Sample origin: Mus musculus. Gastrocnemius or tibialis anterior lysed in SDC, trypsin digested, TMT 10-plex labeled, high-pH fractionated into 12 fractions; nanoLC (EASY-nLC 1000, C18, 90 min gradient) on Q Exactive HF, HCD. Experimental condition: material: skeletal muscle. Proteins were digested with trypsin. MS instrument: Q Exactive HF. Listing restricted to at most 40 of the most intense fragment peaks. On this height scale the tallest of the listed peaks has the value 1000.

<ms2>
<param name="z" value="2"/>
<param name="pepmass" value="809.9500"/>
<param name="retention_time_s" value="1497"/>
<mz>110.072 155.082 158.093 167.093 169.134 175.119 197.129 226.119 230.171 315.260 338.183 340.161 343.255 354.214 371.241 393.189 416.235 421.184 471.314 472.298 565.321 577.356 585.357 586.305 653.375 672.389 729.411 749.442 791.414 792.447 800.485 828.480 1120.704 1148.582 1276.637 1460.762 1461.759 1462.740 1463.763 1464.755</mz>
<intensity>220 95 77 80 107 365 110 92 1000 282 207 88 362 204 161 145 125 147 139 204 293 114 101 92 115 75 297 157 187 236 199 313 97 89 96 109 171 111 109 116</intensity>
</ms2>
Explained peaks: 175.119 = y1 +R, 371.241 = y3 +PV, 565.321 = y5 +GH, 791.414 = y7 +PE, 1148.582 = y11, 1276.637 = y12 +Q, 343.255 = b1 +[+229.1629]-L, 471.314 = b2 +Q, 585.357 = b3 +N, 672.389 = b4 +S, 729.411 = b5 +G, 828.480 = b6 +V, 158.093 = y1-NH3, 354.214 = y3-NH3, 315.260 = a1, 800.485 = a6, 169.134 = internal VP-CO, 197.129 = internal VP, 421.184 = internal PEGH, 110.072 = imm. H, 230.171 = intact tag
Top candidate: [+229.1629]-LQNSGVPEGHPVR [99%]
Modifications: a TMT 6/10/11-plex tag on the N-terminus
Chemical formula: C67[13C]4H116N21[15N]O21
Calculated monoisotopic mass: 1617.8790 Da
Mass error: +4.0 ppm
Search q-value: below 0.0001
Organism: Mus musculus
Stretches of unproven order: P7-E8, G9-H10, P11-V12